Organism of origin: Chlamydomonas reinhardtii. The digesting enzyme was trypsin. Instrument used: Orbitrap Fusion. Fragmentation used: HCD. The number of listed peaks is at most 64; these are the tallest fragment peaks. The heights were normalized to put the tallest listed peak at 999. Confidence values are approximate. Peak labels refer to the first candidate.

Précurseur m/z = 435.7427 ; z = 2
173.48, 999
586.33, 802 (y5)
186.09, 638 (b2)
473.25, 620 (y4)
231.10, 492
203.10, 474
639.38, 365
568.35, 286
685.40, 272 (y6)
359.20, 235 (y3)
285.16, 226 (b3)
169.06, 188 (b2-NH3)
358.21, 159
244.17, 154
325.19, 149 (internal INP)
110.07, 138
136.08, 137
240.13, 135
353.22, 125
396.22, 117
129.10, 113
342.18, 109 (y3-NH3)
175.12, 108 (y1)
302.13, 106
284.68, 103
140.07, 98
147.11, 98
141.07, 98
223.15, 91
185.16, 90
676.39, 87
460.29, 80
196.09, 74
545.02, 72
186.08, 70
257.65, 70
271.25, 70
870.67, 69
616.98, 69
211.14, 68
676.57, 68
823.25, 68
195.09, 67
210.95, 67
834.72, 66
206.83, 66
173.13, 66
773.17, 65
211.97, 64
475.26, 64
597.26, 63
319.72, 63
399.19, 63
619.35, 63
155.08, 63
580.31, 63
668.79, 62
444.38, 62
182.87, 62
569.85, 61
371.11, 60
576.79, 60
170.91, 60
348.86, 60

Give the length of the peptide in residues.
8 residues long.

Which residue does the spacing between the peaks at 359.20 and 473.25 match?
A difference of 114.05 is observed; it matches asparagine (N), residue mass 114.04.

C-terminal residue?
Arginine [R].

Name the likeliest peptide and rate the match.
1. ANVINPSR [99%]

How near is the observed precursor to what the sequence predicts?
Taking 435.7432 as the calculated m/z, the error equals -1.2 ppm.

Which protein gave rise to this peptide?
Translation initiation factor eIF2B subunit alpha (CHLRE_16g687518v5, A0A2K3CW67), residues 296 to 303.